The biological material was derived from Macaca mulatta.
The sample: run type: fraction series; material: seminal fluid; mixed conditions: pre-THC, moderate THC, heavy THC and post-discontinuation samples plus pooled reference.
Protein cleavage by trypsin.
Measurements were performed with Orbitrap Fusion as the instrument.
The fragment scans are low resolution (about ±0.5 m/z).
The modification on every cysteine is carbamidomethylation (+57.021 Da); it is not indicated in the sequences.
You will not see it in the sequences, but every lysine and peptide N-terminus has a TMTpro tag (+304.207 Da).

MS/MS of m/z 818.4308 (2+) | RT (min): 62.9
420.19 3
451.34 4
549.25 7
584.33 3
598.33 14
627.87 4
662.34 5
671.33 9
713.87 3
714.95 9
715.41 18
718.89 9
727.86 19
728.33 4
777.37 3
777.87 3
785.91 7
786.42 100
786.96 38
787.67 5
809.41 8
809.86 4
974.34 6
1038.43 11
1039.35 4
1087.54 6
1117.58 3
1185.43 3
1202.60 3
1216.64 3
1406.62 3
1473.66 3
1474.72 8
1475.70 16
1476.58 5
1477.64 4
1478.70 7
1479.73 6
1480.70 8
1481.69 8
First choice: EDLNM[Oxidation]DFK
Probability correct: 90%
Alternatives: none
PTMs: oxidation on M5 | Molecular formula: C59[13C]14H116N12[15N]4O23S | Precursor mass error: -0.0 ppm | Matched intensity: 18% | Backbone bonds with an ion: 5 of 7 | Order not shown by the fragments: N4-D6
Fragment ions:
| m/z | ion |
|---|---|
| 451.34 | y(1) |
| 598.33 | y(2) |
| 974.34 | y(5) |
| 1087.54 | y(6) |
| 1202.60 | y(7) |
| 549.25 | b(2) |
| 662.34 | b(3) |
| 1038.43 | b(6) |
| 1185.43 | b(7) |
| 809.41 | precursor-H2O^2 |
| 1039.35 | b(6) 13C |